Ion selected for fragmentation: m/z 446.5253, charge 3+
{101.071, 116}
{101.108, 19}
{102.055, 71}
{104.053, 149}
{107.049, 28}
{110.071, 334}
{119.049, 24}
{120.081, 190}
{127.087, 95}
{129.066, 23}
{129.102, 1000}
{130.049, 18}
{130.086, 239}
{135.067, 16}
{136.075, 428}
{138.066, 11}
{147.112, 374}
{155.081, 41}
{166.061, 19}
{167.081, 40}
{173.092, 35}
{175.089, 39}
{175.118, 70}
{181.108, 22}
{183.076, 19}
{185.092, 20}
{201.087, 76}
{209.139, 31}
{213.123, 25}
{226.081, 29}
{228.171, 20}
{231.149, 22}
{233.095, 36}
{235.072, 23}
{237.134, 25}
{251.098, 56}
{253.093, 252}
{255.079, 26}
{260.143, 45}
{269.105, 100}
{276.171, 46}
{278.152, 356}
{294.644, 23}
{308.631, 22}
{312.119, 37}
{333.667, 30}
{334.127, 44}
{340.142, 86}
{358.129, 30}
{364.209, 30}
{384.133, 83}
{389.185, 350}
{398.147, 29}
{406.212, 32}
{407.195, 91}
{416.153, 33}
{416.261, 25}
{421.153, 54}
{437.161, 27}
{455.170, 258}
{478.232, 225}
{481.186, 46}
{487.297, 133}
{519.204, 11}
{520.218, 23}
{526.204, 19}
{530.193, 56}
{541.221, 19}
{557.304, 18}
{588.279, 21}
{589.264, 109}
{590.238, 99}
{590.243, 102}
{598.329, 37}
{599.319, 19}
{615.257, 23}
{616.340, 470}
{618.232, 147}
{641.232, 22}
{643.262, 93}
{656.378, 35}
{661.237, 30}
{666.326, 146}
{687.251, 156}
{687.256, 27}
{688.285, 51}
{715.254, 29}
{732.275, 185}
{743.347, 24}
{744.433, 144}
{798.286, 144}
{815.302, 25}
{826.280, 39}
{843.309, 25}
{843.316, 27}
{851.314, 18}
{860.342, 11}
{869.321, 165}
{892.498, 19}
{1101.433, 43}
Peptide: AMHDYNQAEMK (prob. 0.99)
Mods: none
Molecular formula: C55H84N16O19S2
Calculated mass: 1336.5540 Da
Intensity explained: 56%
Cleavages seen: 8 of 10
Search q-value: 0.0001
Protein: Syntaxin-11 (STX11, O75558)
Residues: 142-152
Neutral mass: 1336.554 Da
Residues the ladder does not order: A1-H3
Peak assignments: 147.112 (y(1)) | 278.152 (y(2)) | 407.195 (y(3)) | 478.232 (y(4)) | 340.142 (b(3)) | 455.170 (b(4)) | 618.232 (b(5)) | 732.275 (b(6)) | 129.102 (y(1)-H2O) | 130.086 (y(1)-NH3) | 260.143 (y(2)-H2O) | 389.185 (y(3)-H2O) | 588.279 (y(5)-H2O) | 589.264 (y(5)-NH3) | 294.644 (y(5)-H2O^2) | 437.161 (b(4)-H2O) | 715.254 (b(6)-NH3) | 358.129 (b(6)-NH3^2) | 843.309 (b(7)-NH3) | 175.089 (a(2)) | 590.238 (a(5)) | 384.133 (MHD internal) | 416.153 (HDY internal) | 101.071 (imm(Q)) | 101.108 (imm(K)) | 102.055 (imm(E)) | 104.053 (imm(M)) | 110.071 (imm(H)) | 136.075 (imm(Y))

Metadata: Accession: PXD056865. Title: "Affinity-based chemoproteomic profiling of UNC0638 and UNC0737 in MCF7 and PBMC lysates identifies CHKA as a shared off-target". Derived from Homo sapiens. Sample conditions: strain: peripheral blood mononuclear cells; material: whole cell lysate; extract: affinity pull-down on immobilised UNC0965 (biotinylated UNC0638). Proteolysis was carried out with trypsin. Data were collected on Q Exactive. Fragments with a clear isotope pattern were recalculated as singly charged ions.